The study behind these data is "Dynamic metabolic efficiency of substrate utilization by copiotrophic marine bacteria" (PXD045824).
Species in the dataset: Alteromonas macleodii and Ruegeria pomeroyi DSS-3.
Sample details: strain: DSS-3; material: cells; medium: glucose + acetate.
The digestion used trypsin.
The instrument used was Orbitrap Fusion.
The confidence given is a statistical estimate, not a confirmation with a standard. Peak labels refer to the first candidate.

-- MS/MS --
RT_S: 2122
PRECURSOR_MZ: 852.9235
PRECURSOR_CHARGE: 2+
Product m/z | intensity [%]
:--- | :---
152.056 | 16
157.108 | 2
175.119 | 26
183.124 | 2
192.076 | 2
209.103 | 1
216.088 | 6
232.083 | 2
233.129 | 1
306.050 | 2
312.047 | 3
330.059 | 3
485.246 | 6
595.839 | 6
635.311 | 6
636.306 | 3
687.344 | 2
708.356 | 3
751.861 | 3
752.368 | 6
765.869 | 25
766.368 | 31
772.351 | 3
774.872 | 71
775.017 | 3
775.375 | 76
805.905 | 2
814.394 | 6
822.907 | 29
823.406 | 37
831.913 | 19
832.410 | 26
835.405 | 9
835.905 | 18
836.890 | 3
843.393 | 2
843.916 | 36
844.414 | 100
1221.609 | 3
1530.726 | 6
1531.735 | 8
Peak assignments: y1-H2O 157.108, y1 175.119, b4 485.246, y5 635.311, b14++ 765.869, b14++ M+1 766.368, b7 772.351, y14++ 774.872, y14++ M+1 775.375, b8 843.393, prec-H2O++ 843.916, prec-NH3++ 844.414, b14 1530.726, b14 M+1 1531.735
Candidates, best first:
1. RAQESAEAARPYAER: very likely, 90%
PTMs: none
Monoisotopic mass: 1703.8339 Da
Precursor mass error: -0.9 ppm
Matched intensity: 65%
Bonds covered: 6 of 14
Protein match: ATP synthase gamma chain (atpG, Q5LNP0)
Taxon: Ruegeria pomeroyi
Neutral mass: 1703.832 Da
Residues the ladder does not order: A2-E4, S5-E7, A9-R10, P11-E14